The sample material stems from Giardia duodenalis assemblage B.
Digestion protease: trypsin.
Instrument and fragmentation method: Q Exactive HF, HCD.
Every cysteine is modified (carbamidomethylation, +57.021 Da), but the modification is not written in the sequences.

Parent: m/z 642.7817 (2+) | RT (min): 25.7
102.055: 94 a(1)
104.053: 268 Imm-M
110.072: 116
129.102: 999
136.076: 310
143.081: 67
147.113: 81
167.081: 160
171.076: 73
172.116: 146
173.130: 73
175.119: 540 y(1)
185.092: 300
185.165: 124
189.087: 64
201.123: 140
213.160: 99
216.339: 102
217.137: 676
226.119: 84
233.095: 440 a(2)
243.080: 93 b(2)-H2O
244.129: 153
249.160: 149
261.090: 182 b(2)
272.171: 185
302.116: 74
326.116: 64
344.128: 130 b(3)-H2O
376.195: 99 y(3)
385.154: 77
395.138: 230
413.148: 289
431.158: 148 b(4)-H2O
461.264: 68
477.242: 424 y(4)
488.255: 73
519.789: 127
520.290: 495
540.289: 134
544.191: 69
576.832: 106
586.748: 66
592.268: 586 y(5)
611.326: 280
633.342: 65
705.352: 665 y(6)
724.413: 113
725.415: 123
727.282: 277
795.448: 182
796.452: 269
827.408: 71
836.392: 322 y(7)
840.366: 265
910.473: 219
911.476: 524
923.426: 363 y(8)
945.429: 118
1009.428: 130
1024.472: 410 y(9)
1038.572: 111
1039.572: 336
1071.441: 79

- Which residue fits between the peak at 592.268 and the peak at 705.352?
  The separation is 113.084, consistent with leucine or isoleucine (L/I) at residue mass 113.084.

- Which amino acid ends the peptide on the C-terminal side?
  The residue is arginine (R).

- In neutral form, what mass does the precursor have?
  1283.549 Da, calculated as (m/z − 1.00728) × 2.

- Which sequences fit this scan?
  EMTSMLDTSNR
Confidence in the match: 0.99
Probable second peptide in the scan: MIKDAIAHLDR (2+), giving b(4) 488.26, y(4) 540.29, y(5) 611.33, y(6) 724.41, y(7) 795.45, y(8) 910.47, y(9) 1038.57